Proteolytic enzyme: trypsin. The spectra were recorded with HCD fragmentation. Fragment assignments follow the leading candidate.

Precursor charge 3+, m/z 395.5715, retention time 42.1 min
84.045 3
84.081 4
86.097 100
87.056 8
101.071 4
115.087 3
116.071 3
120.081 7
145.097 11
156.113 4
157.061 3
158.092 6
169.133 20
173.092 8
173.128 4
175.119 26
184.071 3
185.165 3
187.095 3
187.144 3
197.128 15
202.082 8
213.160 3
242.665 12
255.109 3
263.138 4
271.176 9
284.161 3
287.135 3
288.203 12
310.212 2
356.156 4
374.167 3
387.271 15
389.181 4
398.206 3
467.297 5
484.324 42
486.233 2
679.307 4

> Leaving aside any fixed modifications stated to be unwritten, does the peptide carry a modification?
No, none to report.

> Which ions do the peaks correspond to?
175.119 y1, 288.203 y2, 387.271 y3, 484.324 y4, 242.665 y4(2+), 173.092 b2, 287.135 b3, 374.167 b4, 158.092 y1-NH3, 271.176 y2-NH3, 467.297 y4-NH3, 356.156 b4-H2O, 145.097 a2, 169.133 int. PV-CO, 184.071 int. NS-H2O, 185.165 int. VL-CO, 197.128 int. PV, 202.082 int. NS, 213.160 int. VL, 310.212 int. LPV, 86.097 immonium L/I, 87.056 immonium N

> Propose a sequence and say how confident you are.
TANSLTLPVLR
How sure: 0.99
Other candidates: nothing close

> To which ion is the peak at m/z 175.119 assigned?
Identity of m/z 175.119: y1 - the last residue (R), charge 1+.

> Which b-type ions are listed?
b2, b3 and b4.